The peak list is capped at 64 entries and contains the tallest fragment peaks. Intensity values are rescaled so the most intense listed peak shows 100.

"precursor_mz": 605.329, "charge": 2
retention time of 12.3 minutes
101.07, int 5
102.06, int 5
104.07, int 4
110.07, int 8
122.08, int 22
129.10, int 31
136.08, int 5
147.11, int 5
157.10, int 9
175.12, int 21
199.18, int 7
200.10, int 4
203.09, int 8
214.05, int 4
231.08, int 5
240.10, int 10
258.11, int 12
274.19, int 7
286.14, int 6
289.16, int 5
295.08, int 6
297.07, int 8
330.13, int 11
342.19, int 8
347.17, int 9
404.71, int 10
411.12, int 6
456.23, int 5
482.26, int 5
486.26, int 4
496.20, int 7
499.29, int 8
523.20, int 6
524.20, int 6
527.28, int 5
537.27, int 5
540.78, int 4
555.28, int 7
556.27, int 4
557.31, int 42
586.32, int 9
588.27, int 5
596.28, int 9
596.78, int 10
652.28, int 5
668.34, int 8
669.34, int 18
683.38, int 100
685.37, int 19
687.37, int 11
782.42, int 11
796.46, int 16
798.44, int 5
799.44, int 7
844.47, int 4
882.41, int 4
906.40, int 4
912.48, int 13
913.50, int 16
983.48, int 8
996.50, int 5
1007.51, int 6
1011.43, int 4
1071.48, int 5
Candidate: GVEQLPPAEAAK
Estimated probability: 99%
Backbone bonds with an ion: 6 of 11
Source protein: DNA recombination RmuC (DEACI_4032, A0A8S0WA76)
Location: 406-417
Protein's organism: Acididesulfobacillus acetoxydans
Stretches of unproven order: G1-V2, P7-A11
Fragment annotation:
101.07 → Imm-Q
102.06 → Imm-E
129.10 → a2
147.11 → y1
157.10 → b2
286.14 → b3
342.19 → y7(2+)
499.29 → a5
527.28 → b5
537.27 → internal PPAEAA
586.32 → y6
683.38 → y7
796.46 → y8

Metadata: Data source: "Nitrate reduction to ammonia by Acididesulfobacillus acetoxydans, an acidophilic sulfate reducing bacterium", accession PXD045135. In terms of species, the sample is from Acididesulfobacillus acetoxydans. Experimental condition: strain: DSM 29876; material: cells; medium: anoxic basal medium with glycerol and yeast extract; time: mid-exponential phase; treatment: nitrate as electron acceptor (20 mM nitrate). The protein sample was treated with trypsin for digestion. Acquisition: HCD on Orbitrap Exploris 480.